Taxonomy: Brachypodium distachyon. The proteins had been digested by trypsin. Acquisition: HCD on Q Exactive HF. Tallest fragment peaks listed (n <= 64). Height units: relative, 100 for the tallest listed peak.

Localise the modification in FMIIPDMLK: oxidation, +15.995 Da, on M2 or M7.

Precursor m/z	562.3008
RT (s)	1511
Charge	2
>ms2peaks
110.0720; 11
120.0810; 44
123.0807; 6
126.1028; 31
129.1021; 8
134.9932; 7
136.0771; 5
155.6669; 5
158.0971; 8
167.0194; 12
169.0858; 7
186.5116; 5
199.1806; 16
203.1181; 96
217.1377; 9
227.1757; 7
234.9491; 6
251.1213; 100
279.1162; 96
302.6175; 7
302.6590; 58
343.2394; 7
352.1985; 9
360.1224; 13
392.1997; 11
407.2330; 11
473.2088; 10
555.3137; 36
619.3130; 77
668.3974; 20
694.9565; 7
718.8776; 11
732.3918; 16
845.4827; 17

FMIIPDM[+15.9949]LK, with M7 as the site. A modification at M7 accounts for b2 at 279.1162, y5 at 619.3130 and y7 at 845.4827, whereas one at M2 does not.

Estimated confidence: almost certain
Peak labels: 120.0810 = imm F; 129.1021 = y1-H2O; 199.1806 = internal II-CO; 227.1757 = internal II; 251.1213 = a2; 279.1162 = b2; 360.1224 = internal PDM[+15.9949]; 392.1997 = b3; 407.2330 = y3; 473.2088 = internal IPDM[+15.9949]; 555.3137 = y5-CH4SO; 619.3130 = y5; 668.3974 = y6-CH4SO; 732.3918 = y6; 845.4827 = y7